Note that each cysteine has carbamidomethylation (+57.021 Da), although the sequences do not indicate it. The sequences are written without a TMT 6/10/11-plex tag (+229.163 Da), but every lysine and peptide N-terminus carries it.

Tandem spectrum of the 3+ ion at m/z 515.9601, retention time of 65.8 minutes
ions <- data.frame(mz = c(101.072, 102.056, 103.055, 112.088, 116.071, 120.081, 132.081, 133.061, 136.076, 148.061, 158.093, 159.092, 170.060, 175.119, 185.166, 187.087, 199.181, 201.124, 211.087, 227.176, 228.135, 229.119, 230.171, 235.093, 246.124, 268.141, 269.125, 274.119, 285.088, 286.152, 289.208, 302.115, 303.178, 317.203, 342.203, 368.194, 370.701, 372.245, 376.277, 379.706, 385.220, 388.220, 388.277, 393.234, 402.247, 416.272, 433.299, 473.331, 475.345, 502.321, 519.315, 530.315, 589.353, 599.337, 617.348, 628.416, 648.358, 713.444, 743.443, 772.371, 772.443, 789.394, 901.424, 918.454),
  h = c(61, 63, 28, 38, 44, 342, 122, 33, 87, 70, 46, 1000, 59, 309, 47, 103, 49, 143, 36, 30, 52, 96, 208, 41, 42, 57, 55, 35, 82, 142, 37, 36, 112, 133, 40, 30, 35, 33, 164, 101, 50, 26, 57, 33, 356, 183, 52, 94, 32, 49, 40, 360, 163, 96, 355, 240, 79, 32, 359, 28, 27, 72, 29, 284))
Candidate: SVNSWDIIVQR (99%)
Chemical formula: C66[13C]4H113N18[15N]O20
Theoretical neutral mass: 1544.8514 Da
Explained intensity: 71%
Backbone bonds with an ion: 9 of 10
Protein match: Eukaryotic translation initiation factor 3 subunit D (EIF3D, I3JTK6)
Precursor neutral mass: 1544.858 Da
Residues the ladder does not order: none
Explained peaks: 101.07 [Imm-Q] | 112.09 [Imm-R-17] | 158.09 [y1-17] | 159.09 [Imm-W] | 175.12 [y1] | 199.18 [int II-28] | 201.12 [int DI-28] | 227.18 [int II] | 228.14 [int VQ] | 229.12 [int DI] | 230.17 [intact tag] | 246.12 [int SW-28] | 274.12 [int SW] | 286.15 [y2-17] | 289.21 [a1] | 302.12 [int WD] | 303.18 [y2] | 317.20 [b1] | 342.20 [int DII] | 385.22 [y3-17] | 388.28 [a2] | 402.25 [y3] | 416.27 [b2] | 502.32 [a3] | 530.32 [b3] | 589.35 [a4] | 599.34 [b4-18] | 617.35 [b4] | 628.42 [y5] | 743.44 [y6] | 901.42 [b6-17] | 918.45 [b6]

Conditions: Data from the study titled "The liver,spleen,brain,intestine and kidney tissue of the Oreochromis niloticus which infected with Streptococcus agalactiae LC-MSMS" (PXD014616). The sample is from Oreochromis niloticus niloticus. The sample: fraction: 5. The protease here was trypsin. Spectra were recorded on Q Exactive using HCD fragmentation.